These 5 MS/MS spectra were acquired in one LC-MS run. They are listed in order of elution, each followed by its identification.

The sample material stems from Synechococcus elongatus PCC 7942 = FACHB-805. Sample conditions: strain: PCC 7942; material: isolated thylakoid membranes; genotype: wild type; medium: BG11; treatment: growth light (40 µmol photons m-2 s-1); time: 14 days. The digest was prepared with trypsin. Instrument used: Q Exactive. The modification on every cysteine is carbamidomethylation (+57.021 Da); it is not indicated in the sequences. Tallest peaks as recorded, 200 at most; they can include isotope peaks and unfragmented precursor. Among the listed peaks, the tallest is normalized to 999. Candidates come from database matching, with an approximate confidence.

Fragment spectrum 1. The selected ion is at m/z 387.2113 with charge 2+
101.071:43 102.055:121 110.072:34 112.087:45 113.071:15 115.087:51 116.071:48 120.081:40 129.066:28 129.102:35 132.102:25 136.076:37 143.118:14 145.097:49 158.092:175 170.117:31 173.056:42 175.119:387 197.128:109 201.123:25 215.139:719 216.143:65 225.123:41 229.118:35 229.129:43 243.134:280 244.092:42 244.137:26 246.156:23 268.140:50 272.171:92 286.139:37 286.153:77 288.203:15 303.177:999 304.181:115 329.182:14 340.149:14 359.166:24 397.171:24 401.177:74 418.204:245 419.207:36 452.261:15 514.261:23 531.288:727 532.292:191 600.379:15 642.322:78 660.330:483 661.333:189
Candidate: IELDGAR, near certain
Share of listed intensity explained: 88%; Cleavages seen: 6 of 6
Annotated peaks: 101.071 = int. GA-CO; 102.055 = imm(E); 112.087 = imm(R-NH3); 129.066 = int. GA; 158.092 = y1-NH3; 173.056 = int. DG; 175.119 = y1; 201.123 = int. LD-CO; 215.139 = a2; 216.143 = a2 isotope; 225.123 = b2-H2O; 229.118 = int. LD; 229.129 = y2-NH3; 243.134 = b2; 244.092 = int. DGA; 244.137 = b2 isotope; 246.156 = y2; 286.139 = int. LDG; 286.153 = y3-NH3; 303.177 = y3; 304.181 = y3 isotope; 401.177 = y4-NH3; 418.204 = y4; 419.207 = y4 isotope; 514.261 = y5-NH3; 531.288 = y5; 532.292 = y5 isotope; 642.322 = y6-H2O; 660.330 = y6; 661.333 = y6 isotope

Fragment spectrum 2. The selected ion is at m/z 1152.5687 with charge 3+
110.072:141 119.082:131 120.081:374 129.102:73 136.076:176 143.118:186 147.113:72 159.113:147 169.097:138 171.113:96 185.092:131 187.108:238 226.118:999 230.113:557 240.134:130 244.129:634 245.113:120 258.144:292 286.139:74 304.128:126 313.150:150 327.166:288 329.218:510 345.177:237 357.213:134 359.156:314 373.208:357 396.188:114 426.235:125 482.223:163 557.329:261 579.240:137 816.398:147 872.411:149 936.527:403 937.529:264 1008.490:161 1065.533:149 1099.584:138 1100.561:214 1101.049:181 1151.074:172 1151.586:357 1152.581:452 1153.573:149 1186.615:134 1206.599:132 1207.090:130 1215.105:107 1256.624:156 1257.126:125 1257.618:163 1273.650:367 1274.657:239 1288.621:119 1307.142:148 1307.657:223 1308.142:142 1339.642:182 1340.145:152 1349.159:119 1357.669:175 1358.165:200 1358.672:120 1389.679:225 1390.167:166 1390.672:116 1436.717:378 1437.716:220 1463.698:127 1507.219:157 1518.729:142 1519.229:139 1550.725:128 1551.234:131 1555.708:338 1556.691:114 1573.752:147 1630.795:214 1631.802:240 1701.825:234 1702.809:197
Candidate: VSGLSSFTTM[+15.9949]QTALNSLAGHYSSYPNRPVPEK, near certain
Share of listed intensity explained: 57%; Cleavages seen: 17 of 31
Annotated peaks: 110.072 = imm(H); 120.081 = imm(F); 129.102 = y1-H2O; 136.076 = imm(Y); 143.118 = int. GL-CO; 147.113 = y1; 159.113 = a2; 169.097 = b2-H2O; 171.113 = int. GL; 187.108 = b2; 226.118 = b3-H2O; 230.113 = int. QT; 244.129 = b3; 258.144 = y2-H2O; 329.218 = a4; 345.177 = int. SGLS; 357.213 = b4; 373.208 = y3; 426.235 = b5-H2O; 936.527 = y8; 937.529 = y8 isotope; 1008.490 = y18^2; 1099.584 = y9; 1100.561 = y20^2; 1186.615 = y10; 1206.599 = y22-NH3^2; 1207.090 = y22-NH3^2 isotope; 1215.105 = y22^2; 1256.624 = y11-NH3; 1257.618 = y11-NH3 isotope; 1273.650 = y11; 1274.657 = y11 isotope; 1288.621 = y23^2; 1389.679 = y25^2; 1436.717 = y12; 1437.716 = y12 isotope; 1630.795 = y14; 1631.802 = y14 isotope; 1701.825 = y15

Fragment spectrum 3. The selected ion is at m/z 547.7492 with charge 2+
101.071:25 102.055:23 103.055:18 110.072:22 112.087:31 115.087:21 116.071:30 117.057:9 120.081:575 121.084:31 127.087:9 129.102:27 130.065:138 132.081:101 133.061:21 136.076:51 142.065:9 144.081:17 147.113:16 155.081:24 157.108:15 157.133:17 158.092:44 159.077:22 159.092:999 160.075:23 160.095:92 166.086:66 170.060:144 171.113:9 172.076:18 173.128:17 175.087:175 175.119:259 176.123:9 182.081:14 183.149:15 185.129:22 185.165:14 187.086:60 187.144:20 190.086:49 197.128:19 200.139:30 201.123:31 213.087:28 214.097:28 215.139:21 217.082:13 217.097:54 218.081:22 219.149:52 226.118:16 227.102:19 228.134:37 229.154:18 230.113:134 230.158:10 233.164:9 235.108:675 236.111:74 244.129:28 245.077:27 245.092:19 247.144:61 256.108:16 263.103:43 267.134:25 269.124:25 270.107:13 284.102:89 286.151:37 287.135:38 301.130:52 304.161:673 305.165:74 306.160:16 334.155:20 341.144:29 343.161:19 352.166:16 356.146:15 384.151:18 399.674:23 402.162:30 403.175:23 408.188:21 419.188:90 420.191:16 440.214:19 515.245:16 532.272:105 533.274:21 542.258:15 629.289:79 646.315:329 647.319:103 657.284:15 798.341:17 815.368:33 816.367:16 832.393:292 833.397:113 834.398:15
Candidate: DFWNLDER, near certain
Share of listed intensity explained: 71%; Cleavages seen: 6 of 7; Protein's organism: Synechococcus elongatus
Annotated peaks: 102.055 = imm(E); 112.087 = imm(R-NH3); 120.081 = imm(F); 121.084 = imm(F) isotope; 157.108 = y1-H2O; 158.092 = y1-NH3; 159.092 = imm(W); 160.095 = imm(W) isotope; 175.119 = y1; 176.123 = y1 isotope; 200.139 = int. NL-CO; 217.082 = int. DE-CO; 228.134 = int. NL; 235.108 = a2; 236.111 = a2 isotope; 245.077 = int. DE; 245.092 = b2-H2O; 263.103 = b2; 286.151 = y2-H2O; 287.135 = y2-NH3; 301.130 = int. WN; 304.161 = y2; 305.165 = y2 isotope; 306.160 = int. FW-CO; 334.155 = int. FW; 343.161 = int. NLD; 402.162 = y3-NH3; 408.188 = y6-NH3^2; 419.188 = y3; 420.191 = y3 isotope; 515.245 = y4-NH3; 532.272 = y4; 533.274 = y4 isotope; 629.289 = y5-NH3; 646.315 = y5; 647.319 = y5 isotope; 815.368 = y6-NH3; 816.367 = y6-NH3 isotope; 832.393 = y6; 833.397 = y6 isotope; 834.398 = y6 2nd isotope

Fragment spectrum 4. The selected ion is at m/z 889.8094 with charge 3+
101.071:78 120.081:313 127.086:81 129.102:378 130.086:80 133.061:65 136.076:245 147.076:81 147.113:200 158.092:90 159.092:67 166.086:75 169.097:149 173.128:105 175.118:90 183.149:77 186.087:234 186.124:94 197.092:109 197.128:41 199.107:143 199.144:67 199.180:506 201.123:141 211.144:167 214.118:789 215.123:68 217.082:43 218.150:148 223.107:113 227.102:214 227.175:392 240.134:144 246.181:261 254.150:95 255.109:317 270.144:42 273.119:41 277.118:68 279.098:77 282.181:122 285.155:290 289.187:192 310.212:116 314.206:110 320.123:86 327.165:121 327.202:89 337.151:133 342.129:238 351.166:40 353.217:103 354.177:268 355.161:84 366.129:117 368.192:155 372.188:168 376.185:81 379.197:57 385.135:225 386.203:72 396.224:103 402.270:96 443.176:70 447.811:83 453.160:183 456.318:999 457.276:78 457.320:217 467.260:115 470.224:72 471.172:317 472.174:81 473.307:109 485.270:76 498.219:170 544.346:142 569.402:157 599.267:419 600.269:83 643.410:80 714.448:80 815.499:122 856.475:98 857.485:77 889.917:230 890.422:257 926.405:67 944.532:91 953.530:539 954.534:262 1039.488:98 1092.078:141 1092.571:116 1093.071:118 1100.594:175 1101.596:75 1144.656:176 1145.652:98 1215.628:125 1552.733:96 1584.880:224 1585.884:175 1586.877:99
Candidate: VNASLPEDEKPETISLETAVAALAAK, near certain
Share of listed intensity explained: 42%; Cleavages seen: 16 of 25; Protein's organism: Synechococcus elongatus
Annotated peaks: 129.102 = y1-H2O; 130.086 = y1-NH3; 147.113 = y1; 186.124 = a2; 197.092 = b2-NH3; 201.123 = y2-NH3; 214.118 = b2; 215.123 = b2 isotope; 218.150 = y2; 255.109 = int. NAS-H2O; 273.119 = int. NAS; 285.155 = b3; 289.187 = y3; 314.206 = int. ISL; 327.202 = int. AALA; 342.129 = int. PED; 354.177 = b4-H2O; 355.161 = b4-NH3; 372.188 = b4; 386.203 = int. NASL; 402.270 = y4; 457.276 = a5; 467.260 = b5-H2O; 470.224 = int. DEKP; 471.172 = int. PEDE; 472.174 = int. PEDE isotope; 473.307 = y5; 485.270 = b5; 544.346 = y6; 599.267 = int. PEDEK; 600.269 = int. PEDEK isotope; 643.410 = y7; 714.448 = y8; 815.499 = y9; 944.532 = y10; 1092.078 = y21^2; 1092.571 = y21^2 isotope; 1093.071 = y21^2 2nd isotope; 1144.656 = y12; 1145.652 = y12 isotope; 1584.880 = y16; 1585.884 = y16 isotope; 1586.877 = y16 2nd isotope

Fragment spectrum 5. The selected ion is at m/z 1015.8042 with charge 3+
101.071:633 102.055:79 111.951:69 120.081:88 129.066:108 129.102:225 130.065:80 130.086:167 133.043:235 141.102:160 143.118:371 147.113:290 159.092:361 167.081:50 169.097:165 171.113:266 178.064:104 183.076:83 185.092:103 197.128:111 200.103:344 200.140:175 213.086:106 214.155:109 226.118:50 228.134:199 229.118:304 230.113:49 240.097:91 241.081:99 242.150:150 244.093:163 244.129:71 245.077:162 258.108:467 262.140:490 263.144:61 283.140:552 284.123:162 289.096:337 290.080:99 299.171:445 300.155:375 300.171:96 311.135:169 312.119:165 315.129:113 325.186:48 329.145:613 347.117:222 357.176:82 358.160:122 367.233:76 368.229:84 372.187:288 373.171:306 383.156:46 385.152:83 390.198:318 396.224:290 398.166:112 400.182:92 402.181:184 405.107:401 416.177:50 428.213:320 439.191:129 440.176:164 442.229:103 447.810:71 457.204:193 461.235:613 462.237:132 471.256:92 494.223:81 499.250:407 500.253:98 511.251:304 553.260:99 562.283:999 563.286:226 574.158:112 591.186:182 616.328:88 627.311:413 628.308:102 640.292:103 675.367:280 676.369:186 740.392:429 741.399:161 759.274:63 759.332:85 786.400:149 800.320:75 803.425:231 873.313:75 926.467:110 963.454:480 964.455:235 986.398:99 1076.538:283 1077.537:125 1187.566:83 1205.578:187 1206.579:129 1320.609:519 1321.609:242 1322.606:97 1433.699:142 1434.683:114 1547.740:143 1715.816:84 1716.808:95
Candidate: AVQEAQIWCEDPANLDELCQITAQDK, near certain
Share of listed intensity explained: 86%; Cleavages seen: 21 of 25; Protein's organism: Synechococcus elongatus
Annotated peaks: 101.071 = imm(Q); 102.055 = imm(E); 129.102 = y1-H2O; 130.086 = y1-NH3; 133.043 = imm(C(cam)); 141.102 = int. PA-CO; 143.118 = a2; 147.113 = y1; 159.092 = imm(W); 169.097 = int. PA; 171.113 = b2; 185.092 = int. DP-CO; 200.103 = int. AQ; 200.140 = int. VQ-CO; 213.086 = int. DP; 214.155 = int. QI-CO; 228.134 = int. VQ; 229.118 = int. LD; 230.113 = int. QE-CO; 240.097 = int. QE-H2O; 242.150 = int. QI; 244.093 = int. QD; 244.129 = y2-H2O; 245.077 = int. ED; 258.108 = int. QE; 262.140 = y2; 263.144 = y2 isotope; 283.140 = int. PAN; 284.123 = int. DPA; 289.096 = int. CQ; 290.080 = int. CE; 299.171 = b3; 300.171 = int. IW; 311.135 = int. QEA-H2O; 315.129 = int. AQD; 329.145 = int. QEA; 347.117 = int. WC; 357.176 = int. VQE; 358.160 = int. LDE; 372.187 = y3-H2O; 373.171 = y3-NH3; 390.198 = y3; 396.224 = int. PANL; 398.166 = int. DPAN; 402.181 = int. LCQ; 405.107 = int. CED; 416.177 = int. TAQD; 428.213 = b4; 442.229 = int. EAQI; 457.204 = int. QEAQ; 461.235 = y4; 462.237 = y4 isotope; 471.256 = a5; 499.250 = b5; 500.253 = b5 isotope; 511.251 = int. PANLD; 562.283 = y5; 563.286 = y5 isotope; 591.186 = int. WCED; 627.311 = b6; 640.292 = int. PANLDE; 675.367 = y6; 676.369 = y6 isotope; 740.392 = b7; 741.399 = b7 isotope; 786.400 = y7-NH3; 803.425 = y7; 926.467 = b8; 963.454 = y8; 964.455 = y8 isotope; 1076.538 = y9; 1077.537 = y9 isotope; 1187.566 = y10-H2O; 1205.578 = y10; 1206.579 = y10 isotope; 1320.609 = y11; 1321.609 = y11 isotope; 1322.606 = y11 2nd isotope; 1433.699 = y12; 1547.740 = y13; 1715.816 = y15; 1716.808 = y15 isotope